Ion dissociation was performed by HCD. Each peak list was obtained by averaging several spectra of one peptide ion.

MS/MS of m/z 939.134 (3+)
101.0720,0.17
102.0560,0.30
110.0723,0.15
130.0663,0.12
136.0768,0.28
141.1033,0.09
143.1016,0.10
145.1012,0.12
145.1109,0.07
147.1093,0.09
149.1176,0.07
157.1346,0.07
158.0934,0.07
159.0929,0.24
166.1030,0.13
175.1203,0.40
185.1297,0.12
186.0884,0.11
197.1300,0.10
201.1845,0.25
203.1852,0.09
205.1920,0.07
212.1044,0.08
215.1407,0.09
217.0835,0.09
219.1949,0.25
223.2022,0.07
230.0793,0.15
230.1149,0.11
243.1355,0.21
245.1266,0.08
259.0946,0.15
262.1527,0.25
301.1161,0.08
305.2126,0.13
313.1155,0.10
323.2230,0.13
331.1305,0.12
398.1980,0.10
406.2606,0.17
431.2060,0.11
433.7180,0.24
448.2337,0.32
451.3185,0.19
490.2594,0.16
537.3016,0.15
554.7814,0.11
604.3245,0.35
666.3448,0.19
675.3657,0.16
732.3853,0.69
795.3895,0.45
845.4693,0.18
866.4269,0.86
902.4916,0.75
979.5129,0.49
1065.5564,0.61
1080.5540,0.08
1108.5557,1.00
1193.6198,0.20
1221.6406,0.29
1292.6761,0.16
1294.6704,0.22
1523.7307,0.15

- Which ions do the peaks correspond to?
  y1 +R 175.12, y2 +S 262.15, y3 +W 448.23, y5 +GV 604.32, y6 +A 675.37, y7 +G 732.39, y8 +L 845.47, y9 +G 902.49, y10 +Y 1065.56, y11 +Q 1193.62, y12 +T 1294.67, y14 +ND 1523.73, b1 +[iTRAQ8plex]-T 406.26, b2 +M 537.30, b3 +E 666.34, b4 +E 795.39, b5 +A 866.43, b6 +L 979.51, b7 +E 1108.56, b8 +L 1221.64, b9 +A 1292.68, y1-NH3 158.09, y2-NH3 245.13, y3-NH3 431.21, a7 1080.55, AL-CO internal 157.13, AL internal 185.13, AN internal 186.09, TQ-H2O internal 212.10, LE-CO internal 215.14, DT internal 217.08, ND internal 230.08, TQ internal 230.11, LE internal 243.14, EE internal 259.09, AND internal 301.12, NDT-H2O internal 313.12, NDT internal 331.13, Imm-Q 101.07, Imm-E 102.06, Imm-Y 136.08, Imm-W 159.09, cleaved tag 305.21

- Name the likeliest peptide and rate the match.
  [iTRAQ8plex]-TMEEALELANDTQYGLGAGVWSR (99%)

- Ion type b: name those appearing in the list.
  b1, b2, b3, b4, b5, b6, b7, b8 and b9.

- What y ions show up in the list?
  y1, y2, y3, y5, y6, y7, y8, y9, y10, y11, y12 and y14.

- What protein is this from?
  Aldehyde dehydrogenase B (aldB, P37685), residues 421 to 443.

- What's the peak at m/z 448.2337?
  m/z 448.2337 is y3: the last 3 residues (WSR), charge 1+.